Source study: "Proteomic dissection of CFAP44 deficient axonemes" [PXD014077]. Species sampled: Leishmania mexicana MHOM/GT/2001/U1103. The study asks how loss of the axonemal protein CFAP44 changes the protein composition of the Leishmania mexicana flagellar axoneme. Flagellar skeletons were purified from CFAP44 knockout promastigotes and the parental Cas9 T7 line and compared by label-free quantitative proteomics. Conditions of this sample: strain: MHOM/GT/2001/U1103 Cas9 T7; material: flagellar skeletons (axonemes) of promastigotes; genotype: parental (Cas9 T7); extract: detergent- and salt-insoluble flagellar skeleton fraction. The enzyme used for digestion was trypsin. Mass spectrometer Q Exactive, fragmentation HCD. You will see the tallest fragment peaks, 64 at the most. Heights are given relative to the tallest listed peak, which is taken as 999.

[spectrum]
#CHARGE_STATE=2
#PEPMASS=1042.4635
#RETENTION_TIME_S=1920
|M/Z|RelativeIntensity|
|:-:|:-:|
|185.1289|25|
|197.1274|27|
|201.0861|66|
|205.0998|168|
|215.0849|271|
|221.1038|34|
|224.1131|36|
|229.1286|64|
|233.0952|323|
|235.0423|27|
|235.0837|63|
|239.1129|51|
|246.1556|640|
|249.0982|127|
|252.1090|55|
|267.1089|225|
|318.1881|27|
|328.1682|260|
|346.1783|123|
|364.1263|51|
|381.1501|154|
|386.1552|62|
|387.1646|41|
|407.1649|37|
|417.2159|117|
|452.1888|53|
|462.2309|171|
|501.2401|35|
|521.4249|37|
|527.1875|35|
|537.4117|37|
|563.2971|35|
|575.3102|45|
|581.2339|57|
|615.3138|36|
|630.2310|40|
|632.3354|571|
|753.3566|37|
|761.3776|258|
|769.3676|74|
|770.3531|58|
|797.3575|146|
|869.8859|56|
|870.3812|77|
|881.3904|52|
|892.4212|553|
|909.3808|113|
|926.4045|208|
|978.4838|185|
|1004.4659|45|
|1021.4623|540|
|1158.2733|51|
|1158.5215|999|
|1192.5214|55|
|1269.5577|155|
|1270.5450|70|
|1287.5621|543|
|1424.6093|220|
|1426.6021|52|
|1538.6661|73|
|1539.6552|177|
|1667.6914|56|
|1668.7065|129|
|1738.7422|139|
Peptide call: MTIAENHEHEMEGLSEAR
Match confidence: secure, 99%
Next best: none close
Modified residues: none
Error: +1.2 ppm
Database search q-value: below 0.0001
Protein match: Uncharacterized protein (LMXM_22_0730, E9AVQ7)
Position in protein: 263-280
Measured neutral mass: 2082.912 Da
What each peak is:
185.1289 internal IA
201.0861 internal AE
205.0998 a2
215.0849 b2-H2O
224.1131 internal NH-CO
229.1286 y2-NH3
233.0952 b2
239.1129 internal HE-CO
246.1556 y2
249.0982 internal HE-H2O
252.1090 internal NH
267.1089 internal HE
318.1881 a3
328.1682 b3-H2O
346.1783 b3
381.1501 internal ENH
417.2159 b4
452.1888 internal AENH
462.2309 y4
527.1875 internal EHEM
575.3102 y5
615.3138 y6-NH3
632.3354 y6
761.3776 y7
769.3676 a7
797.3575 b7
892.4212 y8
909.3808 b8-NH3
926.4045 b8
1021.4623 y9
1158.5215 y10
1269.5577 y11-H2O
1270.5450 y11-NH3
1287.5621 y11
1424.6093 y12
1538.6661 y13
1667.6914 y14
1738.7422 y15